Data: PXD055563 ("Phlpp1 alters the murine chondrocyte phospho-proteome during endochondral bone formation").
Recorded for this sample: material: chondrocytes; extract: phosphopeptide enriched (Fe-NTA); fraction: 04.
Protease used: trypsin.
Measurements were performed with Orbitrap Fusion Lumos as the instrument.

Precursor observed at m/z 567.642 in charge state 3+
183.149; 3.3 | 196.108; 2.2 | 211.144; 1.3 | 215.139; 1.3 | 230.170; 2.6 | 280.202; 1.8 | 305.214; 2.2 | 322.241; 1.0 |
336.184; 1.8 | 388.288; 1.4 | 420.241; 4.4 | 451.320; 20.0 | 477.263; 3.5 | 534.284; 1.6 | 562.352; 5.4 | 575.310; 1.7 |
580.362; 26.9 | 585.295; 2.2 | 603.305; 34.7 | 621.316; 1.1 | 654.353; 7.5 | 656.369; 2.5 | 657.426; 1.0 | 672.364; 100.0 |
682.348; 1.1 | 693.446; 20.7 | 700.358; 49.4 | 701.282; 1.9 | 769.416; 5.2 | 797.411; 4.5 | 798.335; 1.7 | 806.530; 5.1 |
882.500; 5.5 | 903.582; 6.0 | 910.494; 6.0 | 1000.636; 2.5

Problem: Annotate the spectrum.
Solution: 451.320 is y1+; 580.362 is y2+; 693.446 is y3+; 806.530 is y4+; 903.582 is y5+; 1000.636 is y6+; 420.241 is b1+; 477.263 is b2+; 534.284 is b3+; 701.282 is b4+; 798.335 is b5+; 562.352 is y2-H2O+; 575.310 is y7-H2O++; 603.305 is b4-H3PO4+; 700.358 is b5-H3PO4+; 797.411 is b6-H3PO4+; 910.494 is b7-H3PO4+; 183.149 is int(PL-CO); 211.144 is int(PL); 305.214 is intact tag

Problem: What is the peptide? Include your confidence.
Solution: (+304.21)-DGGS(+79.97)PPLLEK(+304.21) - 99%

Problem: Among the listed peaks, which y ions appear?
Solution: y1, y2, y3, y4, y5 and y6.

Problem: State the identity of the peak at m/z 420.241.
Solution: m/z 420.241 is b1+: the first residue (D), charge 1+.